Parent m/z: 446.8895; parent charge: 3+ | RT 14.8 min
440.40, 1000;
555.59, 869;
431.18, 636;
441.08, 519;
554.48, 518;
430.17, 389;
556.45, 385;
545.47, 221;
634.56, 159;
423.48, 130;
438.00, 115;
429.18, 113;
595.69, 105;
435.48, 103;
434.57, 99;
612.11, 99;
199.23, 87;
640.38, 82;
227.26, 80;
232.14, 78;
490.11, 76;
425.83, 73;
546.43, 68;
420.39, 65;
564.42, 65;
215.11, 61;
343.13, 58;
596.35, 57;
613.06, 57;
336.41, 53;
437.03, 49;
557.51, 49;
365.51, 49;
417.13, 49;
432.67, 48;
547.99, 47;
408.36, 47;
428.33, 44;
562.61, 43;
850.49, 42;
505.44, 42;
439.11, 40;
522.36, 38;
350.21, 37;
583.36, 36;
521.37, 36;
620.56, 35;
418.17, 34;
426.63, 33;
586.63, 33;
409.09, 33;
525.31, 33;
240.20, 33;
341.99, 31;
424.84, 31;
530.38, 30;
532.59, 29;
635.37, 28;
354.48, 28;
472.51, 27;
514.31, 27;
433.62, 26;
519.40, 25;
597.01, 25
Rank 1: AC(cam)EKPLGYIC(cam)K (99%)
PTMs: carbamidomethylation on C2 and carbamidomethylation on C10 | Elemental formula: C58H95N15O17S2 | Theoretical neutral mass: 1337.6472 Da | Intensity explained: 25% | Protein: Macrophage mannose receptor 1 (MRC1, A0A3Q2KUR5) | Taxon: Equus caballus | Neutral mass: 1337.647 Da | Residues whose order the peaks leave open: E3-K4, P5-L6, I9-K11
Annotation:
441.08,parent-H2O+++
554.48,y9++
545.47,y9-H2O++
634.56,y10++
423.48,y10+++
640.38,y5
232.14,b2
425.83,y7++
420.39,y3
850.49,y7
583.36,y4

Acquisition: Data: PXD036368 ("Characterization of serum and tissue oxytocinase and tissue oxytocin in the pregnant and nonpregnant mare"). This one is from Equus caballus. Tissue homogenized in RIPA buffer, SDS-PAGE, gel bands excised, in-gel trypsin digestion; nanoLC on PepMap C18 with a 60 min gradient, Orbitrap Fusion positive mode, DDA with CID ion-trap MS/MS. Digestion: trypsin. The peptides were measured on Orbitrap Fusion. Fragment masses are of low resolution, good to about 0.5 m/z.